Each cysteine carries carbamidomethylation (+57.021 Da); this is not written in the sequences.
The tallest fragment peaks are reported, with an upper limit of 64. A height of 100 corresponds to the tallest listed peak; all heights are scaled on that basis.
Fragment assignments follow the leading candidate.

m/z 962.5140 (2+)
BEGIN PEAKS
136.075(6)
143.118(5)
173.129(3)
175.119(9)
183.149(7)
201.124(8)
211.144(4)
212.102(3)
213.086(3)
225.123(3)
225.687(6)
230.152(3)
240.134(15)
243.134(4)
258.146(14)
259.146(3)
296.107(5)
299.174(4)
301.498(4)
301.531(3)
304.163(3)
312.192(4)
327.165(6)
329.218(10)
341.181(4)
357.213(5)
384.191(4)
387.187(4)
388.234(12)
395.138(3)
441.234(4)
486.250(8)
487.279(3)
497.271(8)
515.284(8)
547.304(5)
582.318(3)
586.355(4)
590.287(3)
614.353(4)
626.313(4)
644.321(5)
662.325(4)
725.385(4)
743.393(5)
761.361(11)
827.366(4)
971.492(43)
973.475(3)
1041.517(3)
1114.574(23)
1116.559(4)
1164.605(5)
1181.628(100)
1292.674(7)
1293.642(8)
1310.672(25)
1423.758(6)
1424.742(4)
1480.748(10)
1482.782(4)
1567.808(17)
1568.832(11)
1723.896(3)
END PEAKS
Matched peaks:
173.129 → a2+
175.119 → y1+
183.149 → int(PL-CO)
201.124 → b2+
211.144 → int(PL)
225.123 → int(LE-H2O)
230.152 → a3+
240.134 → b3-H2O+
243.134 → int(LE)
258.146 → b3+
329.218 → a4+
357.213 → b4+
387.187 → int(SGLE)
388.234 → y3+
486.250 → y9++
582.318 → y11-H2O++
586.355 → a7+
590.287 → y5+
614.353 → b7+
725.385 → b8-H2O+
743.393 → b8+
761.361 → y7+
971.492 → y9+
1164.605 → y11-NH3+
1181.628 → y11+
1292.674 → y12-H2O+
1293.642 → y12-NH3+
1310.672 → y12+
1423.758 → y13+
1567.808 → y15+
1723.896 → y17+
Peptide: VTGVSGLEPLPLGNSDNVR
Probability: 99%
Modifications: none; Calculated monoisotopic mass: 1923.0062 Da; Bonds covered: 11 of 18; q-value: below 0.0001; Observed mass: 1923.013 Da

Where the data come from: Source organism: Streptomyces peucetius subsp. caesius. The protease here was trypsin. The instrument was Q Exactive HF, and the fragmentation method was HCD.